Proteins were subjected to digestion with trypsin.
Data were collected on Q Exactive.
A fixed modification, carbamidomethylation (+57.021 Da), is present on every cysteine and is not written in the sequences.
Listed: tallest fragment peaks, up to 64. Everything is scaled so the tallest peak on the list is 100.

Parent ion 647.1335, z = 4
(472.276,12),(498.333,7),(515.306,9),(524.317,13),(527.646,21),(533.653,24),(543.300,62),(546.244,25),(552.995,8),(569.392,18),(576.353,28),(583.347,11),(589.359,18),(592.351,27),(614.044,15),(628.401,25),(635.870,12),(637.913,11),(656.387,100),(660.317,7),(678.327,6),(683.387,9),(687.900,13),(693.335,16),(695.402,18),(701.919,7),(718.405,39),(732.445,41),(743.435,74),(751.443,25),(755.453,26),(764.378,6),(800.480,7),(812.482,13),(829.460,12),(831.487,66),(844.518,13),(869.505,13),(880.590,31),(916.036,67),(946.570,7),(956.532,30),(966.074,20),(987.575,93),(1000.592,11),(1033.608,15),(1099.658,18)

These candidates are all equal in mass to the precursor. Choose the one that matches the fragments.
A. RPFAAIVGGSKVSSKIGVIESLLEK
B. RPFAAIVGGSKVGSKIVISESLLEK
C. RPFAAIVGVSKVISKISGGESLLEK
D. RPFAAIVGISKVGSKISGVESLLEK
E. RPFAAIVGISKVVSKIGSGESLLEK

The answer is RPFAAIVGGSKVSSKIGVIESLLEK, option A. The matched b and y ions number 19 for A, 14 for B, 9 for C, 9 for D and 9 for E.

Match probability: 99%
Annotation:
y5 589.359
y6 718.405
y7 831.487
y9 987.575
y13 2+ 701.919
y14 2+ 751.443
y18 2+ 916.036
b4 472.276
b5 543.300
b6 656.387
b7 755.453
b8 812.482
b9 869.505
b10 956.532
b12 2+ 592.351
b13 2+ 635.870
b15 2+ 743.435
b16 3+ 533.653
b21 3+ 695.402
b12-H2O 2+ 583.347
b21-H2O 2+ 1033.608
a6 628.401